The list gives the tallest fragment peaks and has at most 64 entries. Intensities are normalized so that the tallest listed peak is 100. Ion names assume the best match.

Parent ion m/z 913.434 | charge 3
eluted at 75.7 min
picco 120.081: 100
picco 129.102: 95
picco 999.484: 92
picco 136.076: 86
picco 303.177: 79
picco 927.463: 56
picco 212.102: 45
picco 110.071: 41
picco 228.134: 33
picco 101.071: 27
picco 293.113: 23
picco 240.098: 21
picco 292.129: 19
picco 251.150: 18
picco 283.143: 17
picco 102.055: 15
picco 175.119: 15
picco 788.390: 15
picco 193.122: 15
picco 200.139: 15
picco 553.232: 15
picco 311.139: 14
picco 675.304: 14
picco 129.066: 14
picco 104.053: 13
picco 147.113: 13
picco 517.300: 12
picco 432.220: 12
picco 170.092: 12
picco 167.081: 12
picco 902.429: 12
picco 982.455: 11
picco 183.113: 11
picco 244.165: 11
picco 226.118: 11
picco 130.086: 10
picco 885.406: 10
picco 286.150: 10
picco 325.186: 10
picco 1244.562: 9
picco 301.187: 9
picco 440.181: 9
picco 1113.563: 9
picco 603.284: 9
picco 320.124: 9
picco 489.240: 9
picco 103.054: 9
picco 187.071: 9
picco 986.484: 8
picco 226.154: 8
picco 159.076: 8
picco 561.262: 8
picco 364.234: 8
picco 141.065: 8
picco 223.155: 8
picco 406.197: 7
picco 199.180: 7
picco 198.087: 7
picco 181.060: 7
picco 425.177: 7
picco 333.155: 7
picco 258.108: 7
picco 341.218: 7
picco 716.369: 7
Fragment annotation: 175.12 y1, 303.18 y2, 432.22 y3, 561.26 y4, 675.30 y5, 788.39 y6, 902.43 y7, 999.48 y8, 286.15 y2-NH3, 885.41 y7-NH3, 982.46 y8-NH3, 226.12 b2-NH3, 325.19 internal-PNL, 333.16 internal-NAF, 341.22 internal-ILN, 406.20 internal-YEI, 440.18 internal-FYE, 101.07 immonium Q, 102.06 immonium E, 104.05 immonium M, 120.08 immonium F, 136.08 immonium Y
Putative peptide: NKEQQNAFYEILNM(ox)PNLNEEQR (confidence 90%)
Elemental formula: C116H180N34O41S
Explained intensity: 45%
Cleavages seen: 8 of 21
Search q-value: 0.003
From protein: Immunoglobulin G-binding protein A (spa, P38507)
Residues: 159-180
Residues whose order the peaks leave open: N1-M14

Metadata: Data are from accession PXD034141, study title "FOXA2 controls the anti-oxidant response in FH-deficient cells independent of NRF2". In terms of species, the sample is from Mus musculus. Protein cleavage by trypsin. Setup: Q Exactive HF, HCD.